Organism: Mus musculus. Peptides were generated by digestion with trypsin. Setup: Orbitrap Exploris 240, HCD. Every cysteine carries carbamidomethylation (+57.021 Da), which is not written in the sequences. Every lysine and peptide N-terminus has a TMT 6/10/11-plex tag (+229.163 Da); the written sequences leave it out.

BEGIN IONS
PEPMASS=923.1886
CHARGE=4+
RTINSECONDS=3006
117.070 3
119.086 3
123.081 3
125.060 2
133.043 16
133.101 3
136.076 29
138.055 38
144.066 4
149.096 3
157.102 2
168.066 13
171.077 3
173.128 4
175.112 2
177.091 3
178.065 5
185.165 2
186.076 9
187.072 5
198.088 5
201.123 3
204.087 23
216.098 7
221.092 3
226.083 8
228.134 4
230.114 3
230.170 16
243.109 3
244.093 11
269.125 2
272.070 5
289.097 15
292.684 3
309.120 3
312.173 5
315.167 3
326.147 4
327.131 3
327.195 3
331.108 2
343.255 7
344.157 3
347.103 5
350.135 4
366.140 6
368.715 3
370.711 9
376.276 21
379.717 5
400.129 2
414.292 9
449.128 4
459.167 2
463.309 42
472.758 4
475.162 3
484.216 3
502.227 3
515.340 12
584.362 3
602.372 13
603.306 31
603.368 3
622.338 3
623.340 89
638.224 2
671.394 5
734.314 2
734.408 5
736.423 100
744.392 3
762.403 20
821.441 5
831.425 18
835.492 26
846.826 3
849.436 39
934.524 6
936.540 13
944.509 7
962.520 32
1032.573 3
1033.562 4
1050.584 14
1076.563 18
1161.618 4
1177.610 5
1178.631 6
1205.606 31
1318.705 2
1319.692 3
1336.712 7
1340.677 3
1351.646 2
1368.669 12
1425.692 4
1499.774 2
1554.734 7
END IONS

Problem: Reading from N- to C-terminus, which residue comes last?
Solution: The residue is lysine (K).

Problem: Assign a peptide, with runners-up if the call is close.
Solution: LATSCSLNEYGECQCTSYGTQNTVICSK
Reliability: 99%
Not ruled out: nothing close

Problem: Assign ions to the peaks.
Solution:
mz,ion
133.043,imm C(cam)
136.076,imm Y
173.128,int. SL-CO
187.072,int. GE
198.088,int. NT-H2O
201.123,int. SL
216.098,int. NT
221.092,int. YG
226.083,int. NE-H2O
228.134,int. LN
230.114,int. TQ
230.170,cleaved tag
243.109,int. QN
244.093,int. NE
289.097,int. CQ
312.173,y3^2+
315.167,int. SLN
326.147,int. TQN-H2O
343.255,b1
344.157,int. TQN
347.103,int. GEC
350.135,int. EYG
368.715,y4^2+
376.276,y1
414.292,b2
449.128,int. CQC
463.309,y2
475.162,int. GECQ
515.340,b3
584.362,b4-H2O
602.372,b4
623.340,y3
734.408,a5
736.423,y4
744.392,b5-H2O
762.403,b5
821.441,a6
831.425,b6-H2O
835.492,y5
849.436,b6
934.524,a7
936.540,y6
944.509,b7-H2O
962.520,b7
1032.573,y7-H2O
1033.562,y7-NH3
1050.584,y7
1076.563,b8
1161.618,y8-NH3
1177.610,a9
1205.606,b9
1318.705,y10-H2O
1319.692,y10-NH3
1336.712,y10
1340.677,a10
1351.646,b10-NH3
1368.669,b10
1425.692,b11
1499.774,y11
1554.734,b12

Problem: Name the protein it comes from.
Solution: Epithelial cell adhesion molecule (Epcam, Q99JW5), residues 34 to 61.

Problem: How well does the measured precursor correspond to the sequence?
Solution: The mass error is +10.0 ppm, as the calculated m/z is 923.1794.

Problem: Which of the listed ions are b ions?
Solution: b1, b2, b3, b4, b5, b6, b7, b8, b9, b10, b11 and b12.